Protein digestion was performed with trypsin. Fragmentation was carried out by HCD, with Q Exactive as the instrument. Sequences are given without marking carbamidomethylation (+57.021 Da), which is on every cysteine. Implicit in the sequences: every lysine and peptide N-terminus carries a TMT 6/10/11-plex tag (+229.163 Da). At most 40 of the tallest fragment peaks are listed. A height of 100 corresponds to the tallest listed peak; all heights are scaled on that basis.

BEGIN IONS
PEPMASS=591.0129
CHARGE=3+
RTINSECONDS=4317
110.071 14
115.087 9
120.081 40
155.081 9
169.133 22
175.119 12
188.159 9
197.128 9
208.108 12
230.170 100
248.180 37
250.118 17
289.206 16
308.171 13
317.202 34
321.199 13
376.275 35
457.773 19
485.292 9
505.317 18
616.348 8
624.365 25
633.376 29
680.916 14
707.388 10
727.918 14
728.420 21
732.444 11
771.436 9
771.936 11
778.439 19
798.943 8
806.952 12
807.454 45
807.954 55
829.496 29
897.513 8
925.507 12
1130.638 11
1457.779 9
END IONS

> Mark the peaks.
120.081 is immonium F, 155.081 is int PG, 169.133 is int PV-CO, 197.128 is int PV, 230.170 is intact tag, 289.206 is a1+, 317.202 is b1+, 321.199 is b4++, 376.275 is y1+, 485.292 is b3+, 505.317 is y2+, 616.348 is y3-NH3+, 624.365 is b4-NH3+, 633.376 is y3+, 727.918 is y11++, 728.420 is y11++ isotope, 732.444 is y4+, 778.439 is b6-NH3+, 829.496 is y5+, 925.507 is b7-NH3+, 1130.638 is y8+

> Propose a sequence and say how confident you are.
SPARPGFPVQEK
Estimated probability: 99%

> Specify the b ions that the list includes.
b1, b3 and b4.

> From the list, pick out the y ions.
y1, y2, y3, y4, y5, y8 and y11.

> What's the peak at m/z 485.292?
The ion b3+ accounts for m/z 485.292: the first 3 residues (SPA), charge 1+.

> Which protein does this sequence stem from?
Fibulin-2 (Fbln2, P37889), residues 303 to 314.